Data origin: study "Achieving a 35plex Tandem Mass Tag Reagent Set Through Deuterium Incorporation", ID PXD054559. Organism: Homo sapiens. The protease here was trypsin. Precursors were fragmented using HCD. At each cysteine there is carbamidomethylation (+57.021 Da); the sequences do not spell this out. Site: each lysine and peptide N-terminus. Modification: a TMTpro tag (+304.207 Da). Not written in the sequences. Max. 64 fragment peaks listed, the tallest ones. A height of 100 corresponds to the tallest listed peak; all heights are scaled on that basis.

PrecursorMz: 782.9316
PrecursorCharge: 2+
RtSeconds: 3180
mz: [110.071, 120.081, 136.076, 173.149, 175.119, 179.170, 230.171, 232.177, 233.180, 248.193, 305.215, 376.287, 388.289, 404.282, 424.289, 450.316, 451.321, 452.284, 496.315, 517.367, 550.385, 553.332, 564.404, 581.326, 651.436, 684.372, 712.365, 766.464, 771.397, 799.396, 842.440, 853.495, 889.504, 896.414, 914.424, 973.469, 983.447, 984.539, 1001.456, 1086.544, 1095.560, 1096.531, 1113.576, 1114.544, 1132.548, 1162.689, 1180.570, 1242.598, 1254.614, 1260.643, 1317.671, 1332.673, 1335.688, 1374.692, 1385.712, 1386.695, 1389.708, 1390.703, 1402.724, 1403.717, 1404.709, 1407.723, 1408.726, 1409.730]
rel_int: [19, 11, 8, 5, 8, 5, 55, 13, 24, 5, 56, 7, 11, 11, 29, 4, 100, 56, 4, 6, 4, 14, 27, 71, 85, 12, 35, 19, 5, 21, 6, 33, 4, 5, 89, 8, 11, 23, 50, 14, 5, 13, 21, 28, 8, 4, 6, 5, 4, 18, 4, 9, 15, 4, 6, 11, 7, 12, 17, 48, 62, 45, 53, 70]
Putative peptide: FEMSDSLK [secure]
PTMs: only the fixed ones
Matched intensity: 58%
Protein match: Bromodomain-containing protein 8 (BRD8, Q9H0E9)
Protein positions: 605-612
Residues whose order the peaks leave open: none
Peak labels:
451.321 → y1
914.424 → b5
651.436 → y3
581.326 → b2
305.215 → whole tag
452.284 → b1
1001.456 → b6
712.365 → b3
853.495 → y5
424.289 → a1
1114.544 → b7
564.404 → y2
984.539 → y6
799.396 → b4
1113.576 → y7
766.464 → y4
1086.544 → a7
553.332 → a2
1096.531 → b7-H2O
684.372 → a3
120.081 → F immonium
983.447 → b6-H2O
973.469 → a6
1095.560 → y7-H2O
896.414 → b5-H2O